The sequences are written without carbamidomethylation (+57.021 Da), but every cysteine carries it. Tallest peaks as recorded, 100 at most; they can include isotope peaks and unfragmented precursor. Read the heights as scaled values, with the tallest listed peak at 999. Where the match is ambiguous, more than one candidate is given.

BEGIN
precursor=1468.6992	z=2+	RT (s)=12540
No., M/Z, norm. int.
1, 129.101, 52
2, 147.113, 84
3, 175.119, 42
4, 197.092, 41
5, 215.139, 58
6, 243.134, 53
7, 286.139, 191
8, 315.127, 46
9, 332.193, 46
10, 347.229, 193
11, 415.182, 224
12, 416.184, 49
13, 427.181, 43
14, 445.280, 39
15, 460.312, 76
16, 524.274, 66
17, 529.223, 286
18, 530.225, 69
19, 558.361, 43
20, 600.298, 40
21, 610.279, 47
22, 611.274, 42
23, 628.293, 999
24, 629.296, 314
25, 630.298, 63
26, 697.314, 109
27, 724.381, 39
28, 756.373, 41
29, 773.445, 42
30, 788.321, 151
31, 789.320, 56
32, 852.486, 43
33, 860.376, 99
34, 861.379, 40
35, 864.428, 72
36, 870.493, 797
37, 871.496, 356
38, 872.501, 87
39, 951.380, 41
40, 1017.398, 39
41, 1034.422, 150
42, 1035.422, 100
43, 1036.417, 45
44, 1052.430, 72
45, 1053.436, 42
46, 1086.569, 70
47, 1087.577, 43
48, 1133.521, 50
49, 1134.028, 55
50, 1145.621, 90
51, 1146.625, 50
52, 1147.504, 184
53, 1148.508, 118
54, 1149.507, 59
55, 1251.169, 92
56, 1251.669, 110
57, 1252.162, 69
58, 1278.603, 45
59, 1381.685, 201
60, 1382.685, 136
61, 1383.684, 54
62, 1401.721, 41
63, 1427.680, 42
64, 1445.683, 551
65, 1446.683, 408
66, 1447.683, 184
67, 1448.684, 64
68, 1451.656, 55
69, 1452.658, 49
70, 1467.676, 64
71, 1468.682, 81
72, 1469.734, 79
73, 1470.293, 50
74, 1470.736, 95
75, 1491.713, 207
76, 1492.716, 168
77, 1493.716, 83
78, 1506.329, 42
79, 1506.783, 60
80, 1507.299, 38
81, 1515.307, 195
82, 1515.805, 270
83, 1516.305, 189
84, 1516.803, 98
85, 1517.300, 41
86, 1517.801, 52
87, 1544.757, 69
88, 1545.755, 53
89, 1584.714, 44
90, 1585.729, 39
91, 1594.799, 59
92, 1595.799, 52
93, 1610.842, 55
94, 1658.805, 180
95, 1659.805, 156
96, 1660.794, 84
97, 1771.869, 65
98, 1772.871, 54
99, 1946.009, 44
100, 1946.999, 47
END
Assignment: (+42.01)-TAAENVCYTLINVPM(+15.99)DSEPPSEISLK
Conf.: very high
PTMs: acetylation on the N-terminus and oxidation on M15 | Formula: C126H202N30O46S2 | Calculated mass: 2935.3831 Da | Mass error: +0.3 ppm | Explained intensity: 74% | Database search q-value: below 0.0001 | Source protein: Coatomer subunit beta (COPB1, P53618) | Location: 2-27 | Taxon: Homo sapiens | Observed mass: 2935.384 Da | Order not shown by the fragments: T1-A3, P14-D16, S17-E18, P20-E22, S24-L25
Assignments: [(147.113, "y1"), (347.229, "y3"), (460.312, "y4"), (773.445, "y7"), (870.493, "y8"), (1086.569, "y10"), (1445.683, "y13"), (1544.757, "y14"), (1658.805, "y15"), (1771.869, "y16"), (286.139, "b3"), (415.182, "b4"), (529.223, "b5"), (628.293, "b6"), (788.321, "b7"), (951.380, "b8"), (1052.430, "b9"), (1278.603, "b11"), (1491.713, "b13"), (129.101, "y1-H2O"), (852.486, "y8-H2O"), (1381.685, "y13-CH4SO"), (1427.680, "y13-H2O"), (1594.799, "y15-CH4SO"), (197.092, "b2-H2O"), (610.279, "b6-H2O"), (611.274, "b6-NH3"), (1034.422, "b9-H2O"), (1147.504, "b10-H2O"), (600.298, "a6"), (215.139, "internal-TL"), (243.134, "internal-EI"), (315.127, "internal-AEN"), (524.274, "internal-PPSEI"), (416.184, "b4+i"), (530.225, "b5+i"), (629.296, "b6+i"), (630.298, "b6+2i"), (789.320, "b7+i"), (871.496, "y8+i"), (872.501, "y8+2i"), (1035.422, "b9-H2O+i"), (1036.417, "b9-H2O+2i"), (1053.436, "b9+i"), (1087.577, "y10+i"), (1148.508, "b10-H2O+i"), (1149.507, "b10-H2O+2i"), (1382.685, "y13-CH4SO+i"), (1383.684, "y13-CH4SO+2i"), (1446.683, "y13+i"), (1447.683, "y13+2i"), (1448.684, "y13+3i"), (1492.716, "b13+i"), (1493.716, "b13+2i"), (1545.755, "y14+i"), (1595.799, "y15-CH4SO+i"), (1659.805, "y15+i"), (1772.871, "y16+i")]

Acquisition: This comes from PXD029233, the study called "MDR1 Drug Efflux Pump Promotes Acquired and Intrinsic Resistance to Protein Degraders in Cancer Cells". The sample was prepared from Homo sapiens. Conditions of this sample: strain: SUM159; material: cancer cells; resistance: MZ1-resistant; extract: total proteome. The enzyme used for digestion was trypsin. Fragmentation = HCD.